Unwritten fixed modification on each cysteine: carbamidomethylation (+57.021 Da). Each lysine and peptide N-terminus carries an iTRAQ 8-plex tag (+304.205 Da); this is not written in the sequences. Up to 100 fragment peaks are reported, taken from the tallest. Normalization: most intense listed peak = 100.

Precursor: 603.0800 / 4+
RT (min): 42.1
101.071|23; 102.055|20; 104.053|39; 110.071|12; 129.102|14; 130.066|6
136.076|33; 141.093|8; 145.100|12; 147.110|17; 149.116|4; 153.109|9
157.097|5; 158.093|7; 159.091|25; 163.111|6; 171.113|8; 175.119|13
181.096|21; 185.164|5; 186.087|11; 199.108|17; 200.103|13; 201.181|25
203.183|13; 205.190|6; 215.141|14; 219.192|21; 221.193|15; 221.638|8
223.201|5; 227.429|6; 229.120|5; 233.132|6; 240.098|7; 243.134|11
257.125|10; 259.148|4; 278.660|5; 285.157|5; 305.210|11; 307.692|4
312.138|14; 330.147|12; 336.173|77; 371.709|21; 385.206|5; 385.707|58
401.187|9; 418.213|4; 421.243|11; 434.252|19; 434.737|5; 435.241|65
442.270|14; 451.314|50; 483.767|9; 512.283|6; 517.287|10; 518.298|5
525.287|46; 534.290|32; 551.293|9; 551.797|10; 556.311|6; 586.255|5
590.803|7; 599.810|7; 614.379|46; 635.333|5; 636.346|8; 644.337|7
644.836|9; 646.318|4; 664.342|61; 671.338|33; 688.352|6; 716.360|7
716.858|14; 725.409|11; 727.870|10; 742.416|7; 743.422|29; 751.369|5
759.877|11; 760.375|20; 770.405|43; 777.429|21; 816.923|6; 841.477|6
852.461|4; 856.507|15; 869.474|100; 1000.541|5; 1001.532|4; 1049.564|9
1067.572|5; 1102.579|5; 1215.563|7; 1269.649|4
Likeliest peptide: HNDVVPTMAQGVIEYK (prob. 65%); else HNDVVPTMAQGVLEYK (prob. 30%)
Mass alone cannot separate the I and L versions.
Peaks accounted for for the first candidate: 451.314 is y1, 614.379 is y2, 307.692 is y2 2+, 743.422 is y3, 856.507 is y4, 442.270 is b1, 221.638 is b1 2+, 556.311 is b2, 278.660 is b2 2+, 671.338 is b3, 336.173 is b3 2+, 770.405 is b4, 385.707 is b4 2+, 869.474 is b5, 435.241 is b5 2+, 483.767 is b6 2+, 1067.572 is b7, 534.290 is b7 2+, 599.810 is b8 2+, 1269.649 is b9, 635.333 is b9 2+, 727.870 is b11 2+, 725.409 is y3-H2O, 1049.564 is b7-H2O, 525.287 is b7-H2O 2+, 590.803 is b8-H2O 2+, 742.416 is a4, 841.477 is a5, 129.102 is internal-GV-CO, 157.097 is internal-GV, 158.093 is internal-QG-CO, 171.113 is internal-PT-CO, 181.096 is internal-PT-H2O, 186.087 is internal-QG, 199.108 is internal-PT, 200.103 is internal-AQ, 243.134 is internal-IE, 257.125 is internal-AQG, 312.138 is internal-PTM-H2O, 330.147 is internal-PTM, 101.071 is immonium Q, 102.055 is immonium E, 104.053 is immonium M, 110.071 is immonium H, 136.076 is immonium Y, 305.210 is intact tag

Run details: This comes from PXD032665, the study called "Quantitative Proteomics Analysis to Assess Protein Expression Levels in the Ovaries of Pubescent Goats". Organism of origin: Capra hircus. Conditions of this sample: strain: Anhui white goat; material: ovary; itraq mix: prepubertal and pubertal ovaries. The digest was prepared with trypsin. Instrument of acquisition: Q Exactive HF.